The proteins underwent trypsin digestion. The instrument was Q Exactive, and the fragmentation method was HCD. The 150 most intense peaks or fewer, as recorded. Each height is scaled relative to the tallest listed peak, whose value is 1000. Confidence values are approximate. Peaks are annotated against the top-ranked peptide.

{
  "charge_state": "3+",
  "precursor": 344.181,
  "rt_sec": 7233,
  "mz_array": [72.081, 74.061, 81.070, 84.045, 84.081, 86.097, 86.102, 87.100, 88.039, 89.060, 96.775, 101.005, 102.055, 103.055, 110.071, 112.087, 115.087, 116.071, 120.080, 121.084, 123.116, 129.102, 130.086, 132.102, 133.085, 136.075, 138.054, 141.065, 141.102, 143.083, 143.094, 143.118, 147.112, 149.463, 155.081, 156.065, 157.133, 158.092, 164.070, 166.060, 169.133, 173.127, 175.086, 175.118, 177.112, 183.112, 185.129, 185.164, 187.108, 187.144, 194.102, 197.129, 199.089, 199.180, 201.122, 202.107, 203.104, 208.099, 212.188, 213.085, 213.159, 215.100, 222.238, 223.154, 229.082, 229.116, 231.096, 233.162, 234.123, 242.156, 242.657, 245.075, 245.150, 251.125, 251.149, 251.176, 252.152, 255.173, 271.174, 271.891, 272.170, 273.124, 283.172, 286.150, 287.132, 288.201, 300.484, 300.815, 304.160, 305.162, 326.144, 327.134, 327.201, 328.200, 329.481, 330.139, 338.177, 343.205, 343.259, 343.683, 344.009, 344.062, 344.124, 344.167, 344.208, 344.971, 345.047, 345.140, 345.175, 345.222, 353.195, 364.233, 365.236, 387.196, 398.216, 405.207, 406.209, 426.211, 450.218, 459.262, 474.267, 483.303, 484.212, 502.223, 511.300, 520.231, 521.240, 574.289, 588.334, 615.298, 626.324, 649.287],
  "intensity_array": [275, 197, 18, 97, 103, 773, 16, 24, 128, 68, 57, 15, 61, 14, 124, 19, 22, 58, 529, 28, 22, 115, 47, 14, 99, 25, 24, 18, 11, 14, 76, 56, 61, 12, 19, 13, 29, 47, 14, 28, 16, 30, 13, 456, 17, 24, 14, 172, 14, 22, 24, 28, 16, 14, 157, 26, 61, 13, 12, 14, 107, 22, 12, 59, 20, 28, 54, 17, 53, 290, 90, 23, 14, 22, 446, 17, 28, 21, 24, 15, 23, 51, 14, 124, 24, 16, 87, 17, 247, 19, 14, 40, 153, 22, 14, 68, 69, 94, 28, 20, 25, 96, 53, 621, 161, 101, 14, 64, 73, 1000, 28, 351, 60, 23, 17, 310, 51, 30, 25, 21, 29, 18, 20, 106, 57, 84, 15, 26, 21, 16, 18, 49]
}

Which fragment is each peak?
175.118 (y1 +R) | 304.160 (y2 +E) | 405.207 (y3 +T) | 520.231 (y4 +D) | 251.149 (b2 +LH) | 364.233 (b3 +L) | 511.300 (b4 +F) | 626.324 (b5 +D) | 158.092 (y1-NH3) | 286.150 (y2-H2O) | 287.132 (y2-NH3) | 387.196 (y3-H2O) | 194.102 (y3-H2O 2+) | 502.223 (y4-H2O) | 649.287 (y5-H2O) | 450.218 (y7-H2O 2+) | 223.154 (a2) | 483.303 (a4) | 338.177 (precursor-H2O 3+) | 213.085 (internal TE-H2O) | 231.096 (internal TE) | 398.216 (internal HLF) | 74.061 (T immonium) | 84.045 (E-H2O immonium) | 86.097 (L/I immonium) | 88.039 (D immonium) | 102.055 (E immonium) | 110.071 (H immonium) | 112.087 (R-NH3 immonium) | 120.080 (F immonium) | 87.100 (L/I immonium 13C) | 121.084 (F immonium 13C) | 252.152 (b2 13C) | 305.162 (y2 13C) | 365.236 (b3 13C) | 406.209 (y3 13C)

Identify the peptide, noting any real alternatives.
1. LHLFDTER, probability 99%